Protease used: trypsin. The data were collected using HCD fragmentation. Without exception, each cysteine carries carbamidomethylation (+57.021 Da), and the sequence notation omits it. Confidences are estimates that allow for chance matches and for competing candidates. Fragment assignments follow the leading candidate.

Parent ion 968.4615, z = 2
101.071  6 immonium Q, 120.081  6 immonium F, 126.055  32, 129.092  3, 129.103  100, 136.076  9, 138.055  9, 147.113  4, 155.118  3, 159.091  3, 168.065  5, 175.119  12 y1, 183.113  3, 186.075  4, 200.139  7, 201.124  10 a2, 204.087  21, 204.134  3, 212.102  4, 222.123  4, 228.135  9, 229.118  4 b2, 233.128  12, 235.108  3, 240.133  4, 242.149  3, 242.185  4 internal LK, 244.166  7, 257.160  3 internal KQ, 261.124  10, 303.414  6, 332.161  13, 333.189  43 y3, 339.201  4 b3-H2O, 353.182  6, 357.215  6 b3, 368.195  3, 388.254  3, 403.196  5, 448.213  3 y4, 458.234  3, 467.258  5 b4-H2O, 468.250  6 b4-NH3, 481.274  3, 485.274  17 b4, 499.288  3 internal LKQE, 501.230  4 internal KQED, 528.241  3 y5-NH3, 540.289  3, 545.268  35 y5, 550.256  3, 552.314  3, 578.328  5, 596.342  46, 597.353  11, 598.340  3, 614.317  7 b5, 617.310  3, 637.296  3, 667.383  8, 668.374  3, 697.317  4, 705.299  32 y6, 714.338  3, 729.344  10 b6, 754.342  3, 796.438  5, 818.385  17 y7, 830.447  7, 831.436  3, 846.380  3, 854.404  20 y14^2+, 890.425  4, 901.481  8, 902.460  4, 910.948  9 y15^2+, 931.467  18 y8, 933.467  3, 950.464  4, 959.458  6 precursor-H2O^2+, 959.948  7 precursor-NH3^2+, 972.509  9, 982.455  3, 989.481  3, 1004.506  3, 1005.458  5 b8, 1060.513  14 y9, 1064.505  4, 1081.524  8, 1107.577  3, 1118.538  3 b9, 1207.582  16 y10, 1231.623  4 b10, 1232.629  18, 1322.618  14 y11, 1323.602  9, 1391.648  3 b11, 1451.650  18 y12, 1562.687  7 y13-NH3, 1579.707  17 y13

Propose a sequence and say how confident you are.
N(deam)LKQEDFELLCPDGTR
Certainty: 0.99
Next best: n/a

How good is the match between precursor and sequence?
The error is +2.1 ppm relative to the theoretical m/z of 968.4595.

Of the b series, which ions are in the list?
b2, b3, b4, b5, b6, b8, b9, b10 and b11.

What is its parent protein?
Serotransferrin (Tf, Q921I1, Mus musculus), residues 573 to 588 (not unique: other genes encoding it, 1).

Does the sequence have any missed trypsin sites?
The peptide has 1, after K3.